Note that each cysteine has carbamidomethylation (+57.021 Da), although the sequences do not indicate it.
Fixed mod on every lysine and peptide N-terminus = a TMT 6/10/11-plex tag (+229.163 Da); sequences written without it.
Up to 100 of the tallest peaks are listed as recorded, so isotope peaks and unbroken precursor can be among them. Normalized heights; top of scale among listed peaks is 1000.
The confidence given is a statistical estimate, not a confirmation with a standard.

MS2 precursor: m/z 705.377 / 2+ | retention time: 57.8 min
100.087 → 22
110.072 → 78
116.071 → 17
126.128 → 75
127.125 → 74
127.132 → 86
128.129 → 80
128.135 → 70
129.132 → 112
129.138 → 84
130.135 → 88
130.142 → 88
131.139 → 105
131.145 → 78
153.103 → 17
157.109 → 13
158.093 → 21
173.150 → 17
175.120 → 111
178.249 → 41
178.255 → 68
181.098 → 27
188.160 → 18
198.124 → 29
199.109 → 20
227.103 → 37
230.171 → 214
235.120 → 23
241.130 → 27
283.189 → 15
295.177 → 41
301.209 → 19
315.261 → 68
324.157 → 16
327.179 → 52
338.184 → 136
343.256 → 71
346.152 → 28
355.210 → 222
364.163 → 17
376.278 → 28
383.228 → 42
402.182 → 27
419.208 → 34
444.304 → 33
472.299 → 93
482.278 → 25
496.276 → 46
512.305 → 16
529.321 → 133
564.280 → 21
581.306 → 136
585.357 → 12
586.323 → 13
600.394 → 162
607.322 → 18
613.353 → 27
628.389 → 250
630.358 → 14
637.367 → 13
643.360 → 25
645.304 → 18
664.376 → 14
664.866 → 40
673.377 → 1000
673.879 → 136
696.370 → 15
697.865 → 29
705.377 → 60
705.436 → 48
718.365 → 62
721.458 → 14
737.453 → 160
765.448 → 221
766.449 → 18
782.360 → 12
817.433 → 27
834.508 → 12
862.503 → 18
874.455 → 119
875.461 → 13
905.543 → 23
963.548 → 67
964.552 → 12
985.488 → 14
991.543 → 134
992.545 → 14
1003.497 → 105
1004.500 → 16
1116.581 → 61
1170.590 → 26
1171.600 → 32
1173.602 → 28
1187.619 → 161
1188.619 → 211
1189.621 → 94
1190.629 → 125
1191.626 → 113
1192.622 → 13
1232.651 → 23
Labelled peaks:
110.072  imm H
126.128  tag reporter
127.125  tag reporter
127.132  tag reporter
128.129  tag reporter
128.135  tag reporter
129.132  tag reporter
129.138  tag reporter
130.135  tag reporter
130.142  tag reporter
131.139  tag reporter
131.145  tag reporter
157.109  y1-H2O
158.093  y1-NH3
175.120  y1
230.171  intact tag
315.261  a1
324.157  internal-PEP
343.256  b1
346.152  internal-HPE-H2O
355.210  y3-CH4SO
364.163  internal-HPE
383.228  b5++
402.182  y3-NH3
419.208  y3
444.304  a2
472.299  b2
496.276  b7++
529.321  b3
581.306  y5-CH4SO
600.394  a4
628.389  b4
645.304  y5
673.377  prec-CH4SO++
673.879  prec-CH4SO++ iso1
696.370  prec-H2O++
705.377  prec++
718.365  y6-CH4SO
737.453  a5
765.448  b5
766.449  b5 iso1
782.360  y6
817.433  y7-CH4SO
834.508  a6
862.503  b6
874.455  y8-CH4SO
875.461  y8-CH4SO iso1
963.548  a7
964.552  a7 iso1
991.543  b7
992.545  b7 iso1
1003.497  y9-CH4SO
1004.500  y9-CH4SO iso1
Match: LEGVHPEPM(+15.99)R
P(correct): 99%
Modified residues: oxidation on M9; Elemental formula: C58[13C]4H101N16[15N]O18S; Bonds covered: 8 of 9; Observed mass: 1408.739 Da; Residues whose order the peaks leave open: P8-M9

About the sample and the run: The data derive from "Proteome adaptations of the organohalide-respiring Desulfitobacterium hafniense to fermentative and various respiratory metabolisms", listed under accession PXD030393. Organism(s): Desulfitobacterium hafniense DCB-2. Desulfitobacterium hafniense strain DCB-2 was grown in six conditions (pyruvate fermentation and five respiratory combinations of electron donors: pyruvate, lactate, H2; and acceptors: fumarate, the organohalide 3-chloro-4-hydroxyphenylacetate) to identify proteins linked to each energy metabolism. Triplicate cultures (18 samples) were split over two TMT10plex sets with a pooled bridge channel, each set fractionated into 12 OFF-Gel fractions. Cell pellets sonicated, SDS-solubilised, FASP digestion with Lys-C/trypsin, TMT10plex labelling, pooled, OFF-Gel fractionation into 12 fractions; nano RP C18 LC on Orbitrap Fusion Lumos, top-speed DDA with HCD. Sample details: strain: DCB-2; material: cells; extract: OFF-Gel peptide fraction; fraction: 05. Digestion was done with trypsin. Measured on Orbitrap Fusion Lumos (HCD).